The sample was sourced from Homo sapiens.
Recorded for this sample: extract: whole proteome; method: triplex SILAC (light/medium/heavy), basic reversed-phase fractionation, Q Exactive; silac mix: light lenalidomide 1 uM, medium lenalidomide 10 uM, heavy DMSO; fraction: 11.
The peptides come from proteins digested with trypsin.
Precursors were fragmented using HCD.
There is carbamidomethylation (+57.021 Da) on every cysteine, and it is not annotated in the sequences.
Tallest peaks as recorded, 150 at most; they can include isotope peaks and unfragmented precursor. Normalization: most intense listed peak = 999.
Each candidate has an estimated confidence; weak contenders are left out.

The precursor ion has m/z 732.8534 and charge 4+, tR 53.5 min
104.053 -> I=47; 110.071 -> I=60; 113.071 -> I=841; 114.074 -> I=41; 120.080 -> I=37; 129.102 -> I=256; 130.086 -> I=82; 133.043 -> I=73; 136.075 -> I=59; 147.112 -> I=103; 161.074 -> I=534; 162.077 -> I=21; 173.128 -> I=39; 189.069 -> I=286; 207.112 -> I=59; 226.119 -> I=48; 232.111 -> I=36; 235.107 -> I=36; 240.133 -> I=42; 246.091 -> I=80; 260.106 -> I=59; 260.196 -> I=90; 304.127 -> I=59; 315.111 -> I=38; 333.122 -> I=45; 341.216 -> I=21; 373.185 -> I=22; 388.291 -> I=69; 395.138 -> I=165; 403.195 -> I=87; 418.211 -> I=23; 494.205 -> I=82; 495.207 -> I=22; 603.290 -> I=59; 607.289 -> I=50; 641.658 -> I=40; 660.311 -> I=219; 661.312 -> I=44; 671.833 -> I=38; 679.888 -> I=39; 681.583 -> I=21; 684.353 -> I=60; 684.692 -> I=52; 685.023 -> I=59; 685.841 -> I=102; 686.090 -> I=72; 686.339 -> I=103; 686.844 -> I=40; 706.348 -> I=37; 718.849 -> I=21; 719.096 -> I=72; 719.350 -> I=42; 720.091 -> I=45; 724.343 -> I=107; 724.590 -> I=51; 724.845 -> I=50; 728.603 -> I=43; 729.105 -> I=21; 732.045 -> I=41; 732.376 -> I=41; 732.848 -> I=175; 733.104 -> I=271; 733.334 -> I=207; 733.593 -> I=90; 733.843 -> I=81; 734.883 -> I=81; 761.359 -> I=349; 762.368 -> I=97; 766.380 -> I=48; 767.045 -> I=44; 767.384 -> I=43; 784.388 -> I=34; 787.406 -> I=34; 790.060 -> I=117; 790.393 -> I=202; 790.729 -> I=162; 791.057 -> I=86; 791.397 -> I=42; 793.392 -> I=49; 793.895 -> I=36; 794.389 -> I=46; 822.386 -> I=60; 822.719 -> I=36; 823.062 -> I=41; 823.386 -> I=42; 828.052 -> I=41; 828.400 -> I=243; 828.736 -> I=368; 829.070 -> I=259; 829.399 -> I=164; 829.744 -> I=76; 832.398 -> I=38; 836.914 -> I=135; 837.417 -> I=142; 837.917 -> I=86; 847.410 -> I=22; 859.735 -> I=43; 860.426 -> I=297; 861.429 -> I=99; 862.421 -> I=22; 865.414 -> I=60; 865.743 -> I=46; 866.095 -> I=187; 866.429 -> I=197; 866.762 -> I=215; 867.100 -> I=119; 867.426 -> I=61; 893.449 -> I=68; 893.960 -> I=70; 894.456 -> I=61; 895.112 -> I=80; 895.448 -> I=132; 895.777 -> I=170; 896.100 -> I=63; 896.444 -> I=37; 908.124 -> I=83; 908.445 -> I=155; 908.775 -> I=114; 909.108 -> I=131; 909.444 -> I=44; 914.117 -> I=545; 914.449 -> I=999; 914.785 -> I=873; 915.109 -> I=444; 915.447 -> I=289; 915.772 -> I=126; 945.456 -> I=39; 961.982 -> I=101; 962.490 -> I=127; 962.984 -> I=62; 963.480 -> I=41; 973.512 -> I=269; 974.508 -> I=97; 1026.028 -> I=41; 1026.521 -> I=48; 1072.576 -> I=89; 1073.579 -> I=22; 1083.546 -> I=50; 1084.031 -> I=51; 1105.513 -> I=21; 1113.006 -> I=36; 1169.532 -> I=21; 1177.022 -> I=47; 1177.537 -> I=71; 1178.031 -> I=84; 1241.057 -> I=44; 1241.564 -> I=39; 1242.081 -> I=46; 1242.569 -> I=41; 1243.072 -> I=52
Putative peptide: GMGSLDAMDKHLSSQNRYFSEADKIK
Certainty: 99%
Formula: C124H198N36O42S2 | Theoretical neutral mass: 2927.3906 Da | Error: -2.1 ppm | Matched intensity: 54% | Backbone bonds with an ion: 15 of 25 | Neutral mass: 2927.384 Da
What each peak is: 104.053 [immonium M], 110.071 [immonium H], 120.080 [immonium F], 129.102 [y1-H2O], 130.086 [y1-NH3], 136.075 [immonium Y], 147.112 [y1], 161.074 [a2], 162.077 [a2 iso1], 189.069 [b2], 246.091 [b3], 260.196 [y2], 315.111 [b4-H2O], 333.122 [b4], 388.291 [y3], 641.658 [y16+++], 684.353 [y17+++], 684.692 [y17+++ iso1], 685.023 [y17+++ iso2], 685.841 [y24++++], 686.090 [y24++++ iso1], 686.339 [y24++++ iso2], 728.603 [parent-NH3++++], 732.848 [parent++++], 733.104 [parent++++ iso1], 766.380 [y19+++], 784.388 [y13-H2O++], 790.060 [y20+++], 790.393 [y20+++ iso1], 790.729 [y20+++ iso2], 791.057 [y20+++ iso3], 793.392 [y13++], 793.895 [y13++ iso1], 828.400 [y21+++], 828.736 [y21+++ iso1], 829.070 [y21+++ iso2], 829.399 [y21+++ iso3], 836.914 [y14++], 837.417 [y14++ iso1], 837.917 [y14++ iso2], 866.095 [y22+++], 866.429 [y22+++ iso1], 866.762 [y22+++ iso2], 867.100 [y22+++ iso3], 893.449 [y15++], 895.112 [y23+++], 895.448 [y23+++ iso1], 895.777 [y23+++ iso2], 914.117 [y24+++], 914.449 [y24+++ iso1], 914.785 [y24+++ iso2], 961.982 [y16++], 962.490 [y16++ iso1], 962.984 [y16++ iso2], 963.480 [y16++ iso3], 1026.028 [y17++], 1026.521 [y17++ iso1], 1083.546 [y18++], 1242.081 [y21++]